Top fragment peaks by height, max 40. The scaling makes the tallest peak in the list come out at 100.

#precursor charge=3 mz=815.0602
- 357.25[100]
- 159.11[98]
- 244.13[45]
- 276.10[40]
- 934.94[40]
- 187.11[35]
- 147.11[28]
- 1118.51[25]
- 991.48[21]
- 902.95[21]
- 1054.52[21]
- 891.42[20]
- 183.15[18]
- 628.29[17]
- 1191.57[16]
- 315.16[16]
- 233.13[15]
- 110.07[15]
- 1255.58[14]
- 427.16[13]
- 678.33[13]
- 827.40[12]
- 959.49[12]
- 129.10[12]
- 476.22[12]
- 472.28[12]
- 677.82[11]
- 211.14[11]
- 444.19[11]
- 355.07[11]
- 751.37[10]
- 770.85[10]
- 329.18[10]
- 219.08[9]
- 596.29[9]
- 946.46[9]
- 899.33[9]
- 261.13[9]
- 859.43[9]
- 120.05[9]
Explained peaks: 110.07 = immonium H; 129.10 = y_1-H2O; 147.11 = y_1; 159.11 = a_2; 183.15 = PI-CO internal; 187.11 = b_2; 211.14 = PI internal; 219.08 = AM(+15.99) internal; 233.13 = M(+15.99)L-CO internal; 244.13 = b_3; 261.13 = M(+15.99)L internal; 276.10 = GAM(+15.99) internal; 315.16 = b_4; 329.18 = LSGA internal; 357.25 = y_3; 444.19 = b_5-H2O; 472.28 = y_4; 596.29 = y_12-CH4SO^2; 628.29 = y_12^2; 677.82 = y_13^2; 678.33 = y_13^2+i; 770.85 = y_15^2; 827.40 = y_16^2; 859.43 = y_18-CH4SO^2; 891.42 = y_18^2; 902.95 = y_19-CH4SO^2; 934.94 = y_19^2; 946.46 = y_9; 959.49 = y_20-CH4SO^2; 991.48 = y_20^2; 1054.52 = y_11-CH4SO; 1118.51 = y_11; 1191.57 = y_12-CH4SO; 1255.58 = y_12
Call: SVGAM(+15.99)LSGAIADVHGDQGM(+15.99)AADPIK
Estimated probability: 99%
Lower-ranked matches: -
PTMs: oxidation on M5 and oxidation on M19; Calculated monoisotopic mass: 2442.1519 Da; Mass error: +2.8 ppm; Bond coverage: 15 of 24; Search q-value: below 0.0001; Measured neutral mass: 2442.159 Da

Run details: The protease here was trypsin. The instrument was Q Exactive, and the fragmentation method was HCD.